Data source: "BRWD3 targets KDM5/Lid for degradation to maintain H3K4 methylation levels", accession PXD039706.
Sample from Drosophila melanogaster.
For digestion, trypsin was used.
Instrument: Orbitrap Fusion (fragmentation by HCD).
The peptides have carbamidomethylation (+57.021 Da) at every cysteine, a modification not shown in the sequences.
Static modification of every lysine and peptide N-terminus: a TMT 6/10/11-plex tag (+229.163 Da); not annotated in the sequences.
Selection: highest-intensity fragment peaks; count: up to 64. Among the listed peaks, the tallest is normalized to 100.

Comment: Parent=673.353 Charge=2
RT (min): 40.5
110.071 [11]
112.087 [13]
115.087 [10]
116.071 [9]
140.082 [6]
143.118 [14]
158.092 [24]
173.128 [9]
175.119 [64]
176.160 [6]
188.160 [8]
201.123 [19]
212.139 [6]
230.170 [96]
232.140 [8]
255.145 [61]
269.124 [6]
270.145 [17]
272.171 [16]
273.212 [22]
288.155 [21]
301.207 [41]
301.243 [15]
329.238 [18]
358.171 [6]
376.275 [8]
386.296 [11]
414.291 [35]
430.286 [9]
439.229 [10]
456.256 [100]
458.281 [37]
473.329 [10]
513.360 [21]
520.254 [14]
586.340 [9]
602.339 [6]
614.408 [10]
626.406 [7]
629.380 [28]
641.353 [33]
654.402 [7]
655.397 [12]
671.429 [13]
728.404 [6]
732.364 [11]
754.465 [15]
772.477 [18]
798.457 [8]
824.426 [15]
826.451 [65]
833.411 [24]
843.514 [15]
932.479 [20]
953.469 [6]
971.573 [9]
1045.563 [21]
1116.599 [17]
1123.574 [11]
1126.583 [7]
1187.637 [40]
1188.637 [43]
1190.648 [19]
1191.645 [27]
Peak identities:
ion	m/z
y1	175.12
y4	520.25
b1	329.24
b2	458.28
b4	654.40
b6	826.45
y1-NH3	158.09
y4-CH4SO	456.26
y8-CH4SO	824.43
y9-CH4SO	953.47
a1	301.24
a2	430.29
a4	626.41
a6	798.46
parent-CH4SO 2+	641.35
Imm-R-NH3	112.09
tag ion	230.17
Putative peptide: VEPVGDPTM(ox)R
Reliability: 99%
Could also be: none found
PTMs: oxidation on M9 | Elemental formula: C54[13C]4H97N14[15N]O19S | Calculated mass: 1344.6910 Da | Intensity explained: 41% | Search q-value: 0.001